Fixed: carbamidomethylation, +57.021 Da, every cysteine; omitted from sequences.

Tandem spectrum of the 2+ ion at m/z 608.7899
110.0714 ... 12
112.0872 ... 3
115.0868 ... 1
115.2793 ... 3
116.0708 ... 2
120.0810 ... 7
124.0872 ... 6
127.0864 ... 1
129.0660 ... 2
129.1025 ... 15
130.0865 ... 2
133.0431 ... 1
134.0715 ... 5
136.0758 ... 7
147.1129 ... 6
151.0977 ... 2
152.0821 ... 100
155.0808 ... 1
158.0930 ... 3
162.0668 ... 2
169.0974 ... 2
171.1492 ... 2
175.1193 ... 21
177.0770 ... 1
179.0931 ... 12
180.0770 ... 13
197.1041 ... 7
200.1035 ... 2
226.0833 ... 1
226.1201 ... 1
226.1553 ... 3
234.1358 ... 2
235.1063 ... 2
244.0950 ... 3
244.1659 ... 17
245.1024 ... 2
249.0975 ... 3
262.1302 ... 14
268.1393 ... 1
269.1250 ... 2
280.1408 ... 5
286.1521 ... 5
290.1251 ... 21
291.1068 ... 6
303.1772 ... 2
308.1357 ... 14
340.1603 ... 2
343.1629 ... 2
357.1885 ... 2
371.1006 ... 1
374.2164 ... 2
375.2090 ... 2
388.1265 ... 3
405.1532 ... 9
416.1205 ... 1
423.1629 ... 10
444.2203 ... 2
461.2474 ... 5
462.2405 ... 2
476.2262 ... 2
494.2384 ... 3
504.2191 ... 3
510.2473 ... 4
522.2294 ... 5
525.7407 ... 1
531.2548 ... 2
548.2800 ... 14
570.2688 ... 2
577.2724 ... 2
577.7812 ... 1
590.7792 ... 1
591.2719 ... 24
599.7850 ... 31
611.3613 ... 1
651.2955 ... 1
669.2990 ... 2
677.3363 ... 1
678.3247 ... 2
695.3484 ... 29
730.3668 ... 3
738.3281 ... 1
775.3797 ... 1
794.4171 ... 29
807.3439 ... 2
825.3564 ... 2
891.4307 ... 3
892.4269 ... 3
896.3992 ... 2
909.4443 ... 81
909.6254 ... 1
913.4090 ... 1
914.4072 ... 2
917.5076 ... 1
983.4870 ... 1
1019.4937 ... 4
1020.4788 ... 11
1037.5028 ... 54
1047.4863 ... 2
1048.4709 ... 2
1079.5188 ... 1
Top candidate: (+42.01)-HQDVFSSAQR 90%
Modified residues: acetylation on the N-terminus
Formula: C51H77N17O18
Monoisotopic mass: 1215.5632 Da
Precursor error: +1.6 ppm
Explained intensity: 74%
Bond coverage: 9 of 9
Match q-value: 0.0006
Protein's organism: Homo sapiens
Order not shown by the fragments: none
Identified fragments: 175.1193 = y1, 303.1772 = y2, 374.2164 = y3, 461.2474 = y4, 548.2800 = y5, 695.3484 = y6, 794.4171 = y7, 909.4443 = y8, 1037.5028 = y9, 180.0770 = b1, 308.1357 = b2, 423.1629 = b3, 522.2294 = b4, 669.2990 = b5, 914.4072 = b8, 158.0930 = y1-17, 286.1521 = y2-17, 357.1885 = y3-17, 444.2203 = y4-17, 531.2548 = y5-17, 677.3363 = y6-18, 678.3247 = y6-17, 891.4307 = y8-18, 1019.4937 = y9-18, 1020.4788 = y9-17, 510.2473 = y9-18^2, 290.1251 = b2-18, 291.1068 = b2-17, 405.1532 = b3-18, 504.2191 = b4-18, 651.2955 = b5-18, 738.3281 = b6-18, 825.3564 = b7-18, 896.3992 = b8-18, 152.0821 = a1, 280.1408 = a2, 494.2384 = a4, 599.7850 = precursor-18^2, 200.1035 = internal AQ, 235.1063 = internal FS, 244.0950 = internal QD, 343.1629 = internal QDV, 110.0714 = immonium H, 112.0872 = immonium R-17, 120.0810 = immonium F

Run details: The sample was obtained from Homo sapiens. Sample conditions: material: integrin adhesion complexes from keratinocytes; time: 72 h culture; extract: DTBP-crosslinked integrin adhesion complex isolation, in-gel trypsin digestion. Digest: trypsin. Acquired on Q Exactive HF.